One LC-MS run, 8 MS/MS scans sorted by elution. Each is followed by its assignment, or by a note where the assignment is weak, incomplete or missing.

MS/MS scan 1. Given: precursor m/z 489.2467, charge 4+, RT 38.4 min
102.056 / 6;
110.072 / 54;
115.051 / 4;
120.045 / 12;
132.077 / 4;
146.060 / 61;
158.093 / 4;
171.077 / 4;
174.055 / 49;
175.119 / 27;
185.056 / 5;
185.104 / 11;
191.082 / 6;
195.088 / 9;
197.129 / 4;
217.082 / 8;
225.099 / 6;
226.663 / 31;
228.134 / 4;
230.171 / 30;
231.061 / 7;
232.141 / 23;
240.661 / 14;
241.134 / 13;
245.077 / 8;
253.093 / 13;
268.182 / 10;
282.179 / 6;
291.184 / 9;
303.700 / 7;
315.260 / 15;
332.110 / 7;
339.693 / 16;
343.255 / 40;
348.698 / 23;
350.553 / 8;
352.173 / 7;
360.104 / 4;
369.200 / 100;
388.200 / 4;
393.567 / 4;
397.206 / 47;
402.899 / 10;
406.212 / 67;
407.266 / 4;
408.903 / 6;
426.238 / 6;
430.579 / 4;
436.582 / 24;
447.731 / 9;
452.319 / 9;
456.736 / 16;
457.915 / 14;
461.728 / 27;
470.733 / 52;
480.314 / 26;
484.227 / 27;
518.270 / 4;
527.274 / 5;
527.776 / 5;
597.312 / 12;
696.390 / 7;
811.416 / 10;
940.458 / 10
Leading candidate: (tmt)-LHTDDELNW(kyn)LDHGR, probability 85%
Elemental formula: C81[13C]4H129N24[15N]O28; Mass error: +1.7 ppm; Intensity explained: 70%; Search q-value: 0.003; Order not shown by the fragments: N8-W9
Peak labels: y1 = 175.119 | y2 = 232.141 | y3 = 369.200 | y3++ = 185.104 | y4 = 484.227 | y5 = 597.312 | b1 = 343.255 | b2 = 480.314 | b2++ = 240.661 | b3++ = 291.184 | b4 = 696.390 | b4++ = 348.698 | b5 = 811.416 | b5++ = 406.212 | b6 = 940.458 | b6++ = 470.733 | b7++ = 527.274 | y1-NH3 = 158.093 | y3-NH3 = 352.173 | b3-H2O++ = 282.179 | b4-H2O++ = 339.693 | b5-H2O++ = 397.206 | b6-H2O++ = 461.728 | b7-H2O++ = 518.270 | a1 = 315.260 | a2 = 452.319 | internal-HG = 195.088 | internal-TD = 217.082 | internal-DH-CO = 225.099 | internal-LN = 228.134 | internal-DD = 231.061 | internal-DE = 245.077 | internal-DH = 253.093 | internal-TDD = 332.110 | internal-DDE = 360.104 | immonium E = 102.056 | immonium H = 110.072 | tag ion = 230.171 | b7++ isotope = 527.776

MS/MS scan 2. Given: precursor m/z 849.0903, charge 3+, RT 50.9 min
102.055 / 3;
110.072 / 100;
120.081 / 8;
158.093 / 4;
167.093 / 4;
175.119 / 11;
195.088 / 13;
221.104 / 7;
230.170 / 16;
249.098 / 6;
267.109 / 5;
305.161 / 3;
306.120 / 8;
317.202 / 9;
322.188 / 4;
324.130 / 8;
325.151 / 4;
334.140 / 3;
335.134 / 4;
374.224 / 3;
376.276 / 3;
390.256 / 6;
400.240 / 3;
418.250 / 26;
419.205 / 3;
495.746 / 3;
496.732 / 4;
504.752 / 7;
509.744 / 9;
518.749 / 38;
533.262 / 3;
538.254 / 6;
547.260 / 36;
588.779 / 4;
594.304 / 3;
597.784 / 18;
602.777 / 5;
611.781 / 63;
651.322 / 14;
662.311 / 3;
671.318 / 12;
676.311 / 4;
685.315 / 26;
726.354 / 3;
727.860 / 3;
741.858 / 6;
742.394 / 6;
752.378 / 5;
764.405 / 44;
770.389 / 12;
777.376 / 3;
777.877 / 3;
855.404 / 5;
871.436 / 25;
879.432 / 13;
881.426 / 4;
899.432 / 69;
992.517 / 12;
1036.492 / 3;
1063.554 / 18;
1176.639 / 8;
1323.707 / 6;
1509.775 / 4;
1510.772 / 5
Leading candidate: (tmt)-STPD(-h2o)GTEHGEFLALDLGGTNFR, probability 70%; else (tmt)-STPDGT(-h2o)EHGEFLALDLGGTNFR, probability 20%
Too few site-determining ions to place the modification firmly.
Peak labels (top candidate): y1 = 175.119 | y2 = 322.188 | y5 = 594.304 | y6 = 651.322 | y7 = 764.405 | y8 = 879.432 | y9 = 992.517 | y10 = 1063.554 | y11 = 1176.639 | y12 = 1323.707 | y14 = 1509.775 | b1 = 317.202 | b2 = 418.250 | b6 = 770.389 | b7 = 899.432 | b8 = 1036.492 | b8++ = 518.749 | b9++ = 547.260 | b10++ = 611.781 | b11++ = 685.315 | b12++ = 741.858 | b13++ = 777.376 | y1-NH3 = 158.093 | y2-NH3 = 305.161 | y3-NH3 = 419.205 | b2-H2O = 400.240 | b6-H2O = 752.378 | b7-H2O = 881.426 | b8-H2O++ = 509.744 | b9-H2O++ = 538.254 | b10-H2O++ = 602.777 | b11-H2O++ = 676.311 | a2 = 390.256 | a6 = 742.394 | a7 = 871.436 | internal-HG-CO = 167.093 | internal-HG = 195.088 | internal-EH-H2O = 249.098 | internal-EH = 267.109 | internal-EHG-H2O = 306.120 | internal-EHG = 324.130 | internal-GEF = 334.140 | immonium E = 102.055 | immonium H = 110.072 | immonium F = 120.081 | tag ion = 230.170 | b13++ isotope = 777.877 | y14 isotope = 1510.772

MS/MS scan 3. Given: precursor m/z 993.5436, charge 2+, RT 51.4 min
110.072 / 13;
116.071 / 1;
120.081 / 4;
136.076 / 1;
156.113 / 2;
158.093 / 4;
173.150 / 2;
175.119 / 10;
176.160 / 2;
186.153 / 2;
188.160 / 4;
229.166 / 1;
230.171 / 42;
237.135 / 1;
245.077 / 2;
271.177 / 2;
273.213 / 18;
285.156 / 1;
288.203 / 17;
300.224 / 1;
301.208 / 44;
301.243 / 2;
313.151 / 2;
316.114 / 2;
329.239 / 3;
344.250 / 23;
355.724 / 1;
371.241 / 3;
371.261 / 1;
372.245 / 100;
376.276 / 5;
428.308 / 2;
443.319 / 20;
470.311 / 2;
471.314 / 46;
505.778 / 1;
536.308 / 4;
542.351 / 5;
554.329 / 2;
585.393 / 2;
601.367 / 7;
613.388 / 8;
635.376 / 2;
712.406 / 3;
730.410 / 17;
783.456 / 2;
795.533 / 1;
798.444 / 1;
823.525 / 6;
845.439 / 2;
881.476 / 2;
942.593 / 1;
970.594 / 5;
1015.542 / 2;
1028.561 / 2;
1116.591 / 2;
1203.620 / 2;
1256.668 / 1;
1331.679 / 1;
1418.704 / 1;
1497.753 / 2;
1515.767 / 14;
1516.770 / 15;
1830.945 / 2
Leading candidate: (tmt)-AAVPSGASTGIDEALELR, probability 75%
Peak labels: y1 = 175.119 | y2 = 288.203 | y5 = 601.367 | y6 = 730.410 | y7 = 845.439 | y9 = 1015.542 | y10 = 1116.591 | y11 = 1203.620 | y13 = 1331.679 | y14 = 1418.704 | y15 = 1515.767 | b1 = 301.208 | b2 = 372.245 | b3 = 471.314 | b7 = 783.456 | b10 = 1028.561 | b12 = 1256.668 | y1-NH3 = 158.093 | y2-NH3 = 271.177 | y15-H2O = 1497.753 | a1 = 273.213 | a2 = 344.250 | a3 = 443.319 | internal-DE = 245.077 | internal-PSGA = 313.151 | internal-DEA = 316.114 | tag ion = 230.171 | y15 isotope = 1516.770

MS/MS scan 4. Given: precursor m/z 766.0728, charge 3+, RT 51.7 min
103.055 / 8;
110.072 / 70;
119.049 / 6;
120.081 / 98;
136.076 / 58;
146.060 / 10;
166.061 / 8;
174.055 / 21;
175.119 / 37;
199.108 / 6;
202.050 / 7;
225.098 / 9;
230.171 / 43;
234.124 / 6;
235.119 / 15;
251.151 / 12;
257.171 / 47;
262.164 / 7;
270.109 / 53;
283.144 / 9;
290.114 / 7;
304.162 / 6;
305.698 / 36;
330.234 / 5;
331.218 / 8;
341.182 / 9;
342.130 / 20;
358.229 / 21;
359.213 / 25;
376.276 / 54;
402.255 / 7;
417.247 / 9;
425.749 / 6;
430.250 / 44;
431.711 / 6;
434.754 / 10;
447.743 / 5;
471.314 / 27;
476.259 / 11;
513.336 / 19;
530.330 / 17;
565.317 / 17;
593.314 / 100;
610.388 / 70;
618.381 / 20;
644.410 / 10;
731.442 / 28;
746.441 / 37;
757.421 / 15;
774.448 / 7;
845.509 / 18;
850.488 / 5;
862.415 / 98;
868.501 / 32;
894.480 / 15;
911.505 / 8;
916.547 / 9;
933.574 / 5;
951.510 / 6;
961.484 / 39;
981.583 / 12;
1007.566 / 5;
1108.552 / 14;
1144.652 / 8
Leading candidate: (tmt)-EAYPGDVFYLHSRLLER with an M+2 precursor, probability 90%
Elemental formula: C103[13C]4H161N26[15N]O29; Intensity explained: 52%; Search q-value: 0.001; Order not shown by the fragments: P4-D6, Y9-R13
Peak labels: y1 = 175.119 | y2 = 304.162 | y3 = 417.247 | y4 = 530.330 | b1 = 359.213 | b2 = 430.250 | b3 = 593.314 | b6 = 862.415 | b7 = 961.484 | b8 = 1108.552 | a1 = 331.218 | a2 = 402.255 | a3 = 565.317 | internal-HS = 225.098 | internal-LH = 251.151 | internal-PGD = 270.109 | immonium H = 110.072 | immonium F = 120.081 | immonium Y = 136.076 | tag ion = 230.171

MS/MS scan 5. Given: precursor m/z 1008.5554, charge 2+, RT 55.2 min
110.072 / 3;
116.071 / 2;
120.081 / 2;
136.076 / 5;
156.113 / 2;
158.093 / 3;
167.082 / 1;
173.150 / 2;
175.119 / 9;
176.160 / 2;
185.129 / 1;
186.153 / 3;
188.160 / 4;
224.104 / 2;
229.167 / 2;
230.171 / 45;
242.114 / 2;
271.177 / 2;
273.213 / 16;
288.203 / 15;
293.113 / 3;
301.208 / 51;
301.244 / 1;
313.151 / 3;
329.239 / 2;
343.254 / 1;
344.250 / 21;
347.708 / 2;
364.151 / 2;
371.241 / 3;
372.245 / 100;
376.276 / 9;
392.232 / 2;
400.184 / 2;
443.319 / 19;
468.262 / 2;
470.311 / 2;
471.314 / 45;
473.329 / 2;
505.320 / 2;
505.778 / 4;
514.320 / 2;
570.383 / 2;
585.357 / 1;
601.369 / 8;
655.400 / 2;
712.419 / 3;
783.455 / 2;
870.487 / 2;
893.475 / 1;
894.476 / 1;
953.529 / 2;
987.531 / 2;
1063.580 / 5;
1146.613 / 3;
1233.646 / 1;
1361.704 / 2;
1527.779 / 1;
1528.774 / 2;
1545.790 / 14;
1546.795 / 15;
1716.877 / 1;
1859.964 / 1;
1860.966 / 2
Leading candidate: (tmt)-AAVPSGAST(-h2o)GIYEALELR, probability 90%
Elemental formula: C87[13C]4H147N22[15N]O28; Mass error: +3.6 ppm; Intensity explained: 86%; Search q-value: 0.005; Order not shown by the fragments: P4-S5, G10-I11, Y12-E13, A14-E16
Peak labels: y1 = 175.119 | y2 = 288.203 | y5 = 601.369 | y7 = 893.475 | y9 = 1063.580 | y10 = 1146.613 | y11 = 1233.646 | y13 = 1361.704 | y15 = 1545.790 | b1 = 301.208 | b2 = 372.245 | b3 = 471.314 | b5 = 655.400 | b6 = 712.419 | b7 = 783.455 | b8 = 870.487 | b9 = 953.529 | y1-NH3 = 158.093 | y2-NH3 = 271.177 | y15-H2O = 1527.779 | y15-NH3 = 1528.774 | a1 = 273.213 | a2 = 344.250 | a3 = 443.319 | internal-AL = 185.129 | internal-PSG-H2O = 224.104 | internal-PSG = 242.114 | internal-YE = 293.113 | internal-PSGA = 313.151 | internal-YEA = 364.151 | internal-PSGAS = 400.184 | immonium Y = 136.076 | tag ion = 230.171 | y7 isotope = 894.476 | y15 isotope = 1546.795

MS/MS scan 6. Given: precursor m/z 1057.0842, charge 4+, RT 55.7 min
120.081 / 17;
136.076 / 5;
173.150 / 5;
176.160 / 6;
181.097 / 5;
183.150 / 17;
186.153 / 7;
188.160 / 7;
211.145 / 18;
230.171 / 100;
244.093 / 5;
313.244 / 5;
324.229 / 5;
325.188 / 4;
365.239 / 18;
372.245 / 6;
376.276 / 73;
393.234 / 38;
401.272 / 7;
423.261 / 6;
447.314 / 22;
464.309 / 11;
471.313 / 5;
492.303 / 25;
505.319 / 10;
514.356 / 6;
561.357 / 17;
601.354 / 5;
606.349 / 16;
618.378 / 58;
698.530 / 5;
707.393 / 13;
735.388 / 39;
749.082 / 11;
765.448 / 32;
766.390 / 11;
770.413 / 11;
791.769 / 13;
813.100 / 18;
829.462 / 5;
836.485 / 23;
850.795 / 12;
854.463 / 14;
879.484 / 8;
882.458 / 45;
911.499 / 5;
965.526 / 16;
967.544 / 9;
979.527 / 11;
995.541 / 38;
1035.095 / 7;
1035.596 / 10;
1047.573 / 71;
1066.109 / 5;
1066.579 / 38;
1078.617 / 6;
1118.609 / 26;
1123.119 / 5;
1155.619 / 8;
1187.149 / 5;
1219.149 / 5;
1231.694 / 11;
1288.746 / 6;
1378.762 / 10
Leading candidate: (tmt)-K(tmt)EEATSGK(tmt)M(ox)QGTLEDQIISANPLLEAFGNAK(tmt) with an M+2 precursor, probability 85%
Elemental formula: C173[13C]16H312N42[15N]4O59S; Intensity explained: 42%; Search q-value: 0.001; Order not shown by the fragments: K1-E3, A4-G11, T12-D15, I18-N21, P22-L23
Peak labels: y1 = 376.276 | y2 = 447.314 | y3 = 561.357 | y4 = 618.378 | y5 = 765.448 | y6 = 836.485 | y7 = 965.526 | y8 = 1078.617 | y10 = 1288.746 | y20++ = 1187.149 | b3++ = 423.261 | b15+++ = 770.413 | b16++ = 1219.149 | b16+++ = 813.100 | b17+++ = 850.795 | y4-NH3 = 601.354 | b12-H2O++ = 967.544 | internal-PLL = 324.229 | internal-NPL = 325.188 | immonium F = 120.081 | tag ion = 230.171

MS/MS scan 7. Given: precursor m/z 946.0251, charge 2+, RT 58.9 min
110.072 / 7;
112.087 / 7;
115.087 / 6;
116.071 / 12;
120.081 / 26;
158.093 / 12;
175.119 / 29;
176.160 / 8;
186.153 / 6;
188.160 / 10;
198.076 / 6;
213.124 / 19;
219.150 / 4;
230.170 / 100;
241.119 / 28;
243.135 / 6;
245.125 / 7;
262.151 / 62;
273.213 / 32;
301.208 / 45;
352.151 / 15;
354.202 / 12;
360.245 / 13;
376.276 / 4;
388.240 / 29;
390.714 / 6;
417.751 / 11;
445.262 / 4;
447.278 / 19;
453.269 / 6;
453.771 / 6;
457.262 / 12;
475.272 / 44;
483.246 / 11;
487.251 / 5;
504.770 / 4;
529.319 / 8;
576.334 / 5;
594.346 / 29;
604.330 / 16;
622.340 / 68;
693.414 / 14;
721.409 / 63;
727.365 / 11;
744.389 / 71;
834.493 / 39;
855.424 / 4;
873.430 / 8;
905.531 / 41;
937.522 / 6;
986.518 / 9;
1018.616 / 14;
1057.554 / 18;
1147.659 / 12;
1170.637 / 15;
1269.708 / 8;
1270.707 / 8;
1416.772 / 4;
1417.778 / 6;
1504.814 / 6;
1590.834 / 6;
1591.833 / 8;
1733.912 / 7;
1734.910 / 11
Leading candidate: (tmt)-ASSFVLALEPE(me)LESR, probability 70%; else (tmt)-ASSFVLALEPELE(me)SR, probability 15%
Too few site-determining ions to place the modification firmly.
Peak labels (top candidate): y1 = 175.119 | y2 = 262.151 | y6 = 744.389 | y7 = 873.430 | y8 = 986.518 | y9 = 1057.554 | y10 = 1170.637 | y11 = 1269.708 | y12 = 1416.772 | y14 = 1590.834 | b1 = 301.208 | b2 = 388.240 | b3 = 475.272 | b4 = 622.340 | b5 = 721.409 | b6 = 834.493 | b7 = 905.531 | b8 = 1018.616 | b9 = 1147.659 | y1-NH3 = 158.093 | y2-NH3 = 245.125 | y4-NH3 = 487.251 | y6-NH3 = 727.365 | y7-H2O = 855.424 | b3-H2O = 457.262 | b4-H2O = 604.330 | a1 = 273.213 | a2 = 360.245 | a3 = 447.278 | a4 = 594.346 | a5 = 693.414 | internal-PE(me)-CO = 213.124 | internal-PE(me) = 241.119 | internal-LE = 243.135 | internal-PE(me)L = 354.202 | internal-LEPE(me) = 483.246 | immonium R-NH3 = 112.087 | immonium F = 120.081 | tag ion = 230.170 | y11 isotope = 1270.707 | y12 isotope = 1417.778 | y14 isotope = 1591.833

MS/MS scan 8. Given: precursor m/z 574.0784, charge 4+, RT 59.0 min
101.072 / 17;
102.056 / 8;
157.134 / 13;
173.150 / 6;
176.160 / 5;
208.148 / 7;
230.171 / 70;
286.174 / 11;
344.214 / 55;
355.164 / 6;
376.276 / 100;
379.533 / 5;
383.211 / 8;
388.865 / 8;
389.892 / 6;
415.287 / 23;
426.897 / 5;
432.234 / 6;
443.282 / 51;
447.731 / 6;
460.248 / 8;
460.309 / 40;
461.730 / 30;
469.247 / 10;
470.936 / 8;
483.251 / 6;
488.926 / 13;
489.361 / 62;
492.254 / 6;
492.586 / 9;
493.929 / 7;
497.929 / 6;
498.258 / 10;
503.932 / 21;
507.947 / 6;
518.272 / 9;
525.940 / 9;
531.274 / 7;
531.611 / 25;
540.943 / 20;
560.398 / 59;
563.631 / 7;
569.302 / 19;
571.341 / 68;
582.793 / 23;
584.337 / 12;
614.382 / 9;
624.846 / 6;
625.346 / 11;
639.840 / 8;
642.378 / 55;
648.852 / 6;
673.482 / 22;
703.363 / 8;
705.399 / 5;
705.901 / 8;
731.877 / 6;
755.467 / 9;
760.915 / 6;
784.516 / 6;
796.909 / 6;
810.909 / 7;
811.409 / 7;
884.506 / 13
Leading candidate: (tmt)-NVQALEIELQSQLALK(tmt) with a potassium ion in place of a proton (+37.956 Da) (unlocalised), probability 90%
Peak labels: y1 = 376.276 | y2 = 489.361 | y3 = 560.398 | y4 = 673.482 | y10++ = 705.399 | b1 = 344.214 | b2 = 443.282 | b3 = 571.341 | b4 = 642.378 | b5 = 755.467 | b6 = 884.506 | y5-NH3 = 784.516 | y11-H2O++ = 760.915 | b4-NH3 = 625.346 | a2 = 415.287 | a4 = 614.382 | immonium Q = 101.072 | immonium E = 102.056 | tag ion = 230.171 | y10++ isotope = 705.901

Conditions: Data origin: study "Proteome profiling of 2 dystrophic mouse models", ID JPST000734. Derived from Mus musculus. Recorded for this sample: strain: C57BL/6 background; material: tibialis anterior muscle; health: mixed: healthy and Duchenne muscular dystrophy models; time: 16 weeks of age; multiplexed genotypes: wild type, mdx, mdx52 (3 mice each); fraction: IEF fraction 55. Digestion protease: trypsin. The peptide ions were fragmented by HCD; the mass spectrometer was Q Exactive.